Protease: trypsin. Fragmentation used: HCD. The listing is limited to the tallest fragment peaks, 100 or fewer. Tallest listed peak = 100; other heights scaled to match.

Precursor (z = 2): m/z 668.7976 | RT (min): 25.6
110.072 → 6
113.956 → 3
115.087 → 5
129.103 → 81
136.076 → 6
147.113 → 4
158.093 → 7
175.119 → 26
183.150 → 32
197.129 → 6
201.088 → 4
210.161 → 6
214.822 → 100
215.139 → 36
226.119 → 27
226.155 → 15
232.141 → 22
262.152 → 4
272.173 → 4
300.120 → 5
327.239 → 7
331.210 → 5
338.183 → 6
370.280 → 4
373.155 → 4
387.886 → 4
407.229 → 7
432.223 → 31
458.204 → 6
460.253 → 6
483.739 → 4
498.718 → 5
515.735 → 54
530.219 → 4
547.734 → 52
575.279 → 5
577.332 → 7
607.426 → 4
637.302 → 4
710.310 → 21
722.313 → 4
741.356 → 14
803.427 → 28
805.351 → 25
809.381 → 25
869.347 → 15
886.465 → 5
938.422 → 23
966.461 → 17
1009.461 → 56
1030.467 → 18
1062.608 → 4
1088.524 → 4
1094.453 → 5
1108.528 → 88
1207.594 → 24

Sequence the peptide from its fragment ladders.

The precursor, m/z 668.7976 with charge state 2+, has neutral mass 1335.581 Da.

From a start of water plus a proton (19.018), the y ions read from the C-terminal end:
y1 175.119: +156.101 = R
y2 232.141: +57.022 = G
y3 331.210: +99.069 = V
y4 460.253: +129.043 = E
y5 575.279: +115.026 = D
y6 722.313: +147.034 = M(+15.99)
y7 869.347: +147.034 = M(+15.99)
y9 1094.453: +225.106 = possibly P + Q
Subtract the last y ion from the whole peptide (MH+): 242.13 = possibly E + L/I, or K + N

These steps get as far as {242.13}{225.106}M(ox)M(ox)DEVGR, leaving the gaps open.

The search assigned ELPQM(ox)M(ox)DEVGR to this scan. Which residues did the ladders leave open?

- EL: calculated 242.127, observed 242.13
- PQ: calculated 225.111, observed 225.106
Total: 1335.580 Da calculated, 1335.581 Da from the precursor.

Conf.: 0.99
Annotation: y1 (175.119), y2 (232.141), y3 (331.210), y4 (460.253), y5 (575.279), y6 (722.313), y7 (869.347), y9 (1094.453), y9^2+ (547.734), y1-NH3 (158.093), y7-CH4SO (805.351), y9-CH4SO (1030.467), y9-CH4SO^2+ (515.735), a2 (215.139)